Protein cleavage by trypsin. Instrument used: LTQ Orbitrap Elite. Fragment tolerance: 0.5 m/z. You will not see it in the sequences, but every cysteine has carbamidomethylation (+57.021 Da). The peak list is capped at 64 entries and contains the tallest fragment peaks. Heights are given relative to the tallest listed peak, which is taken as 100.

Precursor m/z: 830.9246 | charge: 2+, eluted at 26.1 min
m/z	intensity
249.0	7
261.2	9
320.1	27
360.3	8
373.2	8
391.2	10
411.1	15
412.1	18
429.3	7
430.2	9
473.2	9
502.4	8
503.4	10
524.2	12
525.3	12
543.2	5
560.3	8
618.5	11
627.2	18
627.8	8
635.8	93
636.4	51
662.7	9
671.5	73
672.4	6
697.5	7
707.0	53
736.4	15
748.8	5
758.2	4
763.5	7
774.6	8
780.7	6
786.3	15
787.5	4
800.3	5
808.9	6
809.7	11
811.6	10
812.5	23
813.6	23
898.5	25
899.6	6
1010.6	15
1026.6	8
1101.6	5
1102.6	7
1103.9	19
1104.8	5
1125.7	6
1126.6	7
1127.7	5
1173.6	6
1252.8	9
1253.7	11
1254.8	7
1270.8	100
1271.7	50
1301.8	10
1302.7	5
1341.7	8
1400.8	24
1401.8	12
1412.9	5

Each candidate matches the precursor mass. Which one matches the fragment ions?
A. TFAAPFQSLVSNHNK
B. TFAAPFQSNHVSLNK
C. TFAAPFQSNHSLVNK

Candidate C. The matched b and y ions number 18 for A, 21 for B and 24 for C.

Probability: 99%
Annotated peaks: b2 (249.0), y2 (261.2), b3 (320.1), y3 (360.3), b4-H2O (373.2), b4 (391.2), y4 (473.2), y5-NH3 (543.2), y5 (560.3), y11^2+ (635.8), y12^2+ (671.5), y6 (697.5), y13^2+ (707.0), b7 (763.5), y14^2+ (780.7), y7 (811.6), y8 (898.5), y8 isotope (899.6), y9 (1026.6), b10 (1101.6), y10 (1173.6), y11-NH3 (1253.7), y11-NH3 isotope (1254.8), y11 (1270.8), y11 isotope (1271.7), b12 (1301.8), b12 isotope (1302.7), y12 (1341.7), b13 (1400.8), b13 isotope (1401.8), y13 (1412.9)